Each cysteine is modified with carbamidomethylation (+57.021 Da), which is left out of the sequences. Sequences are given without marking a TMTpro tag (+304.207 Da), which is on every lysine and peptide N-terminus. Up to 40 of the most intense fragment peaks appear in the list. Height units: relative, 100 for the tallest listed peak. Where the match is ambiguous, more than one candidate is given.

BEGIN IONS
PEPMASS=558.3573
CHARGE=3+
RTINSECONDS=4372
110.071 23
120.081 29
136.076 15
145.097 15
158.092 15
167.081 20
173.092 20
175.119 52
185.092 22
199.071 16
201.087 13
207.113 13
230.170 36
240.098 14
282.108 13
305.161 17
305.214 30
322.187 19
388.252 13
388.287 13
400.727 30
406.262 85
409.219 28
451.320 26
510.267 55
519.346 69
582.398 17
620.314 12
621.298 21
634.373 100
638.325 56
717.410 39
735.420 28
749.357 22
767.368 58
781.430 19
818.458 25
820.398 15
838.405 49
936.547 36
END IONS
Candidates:
- KPPSGFK: fair
- KPGSFPK: speculative
- KPGIAM[+15.9949]K: speculative
Different peptides fit this precursor.
Peak labels for the first candidate: {"451.32": "y1 +K", "936.55": "y6", "120.08": "immonium F", "305.21": "whole tag"}
Likely interfering peptide: TIDTTAEQTSFR, 3+, precursor 558.63. Ions: y1 175.12, y2 322.19, y3 409.22, y4 510.27, b2 519.35, b3 634.37, y5 638.33, b4 735.42, y6 767.37, y7 838.41

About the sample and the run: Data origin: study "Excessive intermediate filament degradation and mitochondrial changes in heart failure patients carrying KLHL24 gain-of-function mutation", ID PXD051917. Organism of origin: Homo sapiens. The peptides come from proteins digested with trypsin. Acquisition: HCD on Orbitrap Exploris 480.